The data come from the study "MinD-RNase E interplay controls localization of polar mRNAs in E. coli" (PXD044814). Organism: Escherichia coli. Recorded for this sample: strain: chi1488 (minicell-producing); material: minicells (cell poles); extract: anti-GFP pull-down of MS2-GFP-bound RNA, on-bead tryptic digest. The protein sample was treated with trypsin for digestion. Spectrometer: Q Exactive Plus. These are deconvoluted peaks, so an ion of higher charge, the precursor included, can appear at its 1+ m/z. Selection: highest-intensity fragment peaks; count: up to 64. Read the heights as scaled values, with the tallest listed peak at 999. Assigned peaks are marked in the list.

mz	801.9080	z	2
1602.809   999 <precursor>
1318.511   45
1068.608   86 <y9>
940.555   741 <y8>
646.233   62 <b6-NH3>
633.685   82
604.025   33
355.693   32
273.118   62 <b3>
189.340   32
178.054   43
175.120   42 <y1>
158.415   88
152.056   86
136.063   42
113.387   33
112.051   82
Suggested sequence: TGNMMQPQLADKIR, very likely, 90%
Chemical formula: C66H115N21O21S2
Calculated mass: 1601.8018 Da
Precursor error: -0.2 ppm
Share of listed intensity explained: 77%
From protein: Valine--tRNA ligase (valS, Q8XCB3)
Location: 582-595
Measured neutral mass: 1601.801 Da
Order taken from the database: T1-N3, P7-I13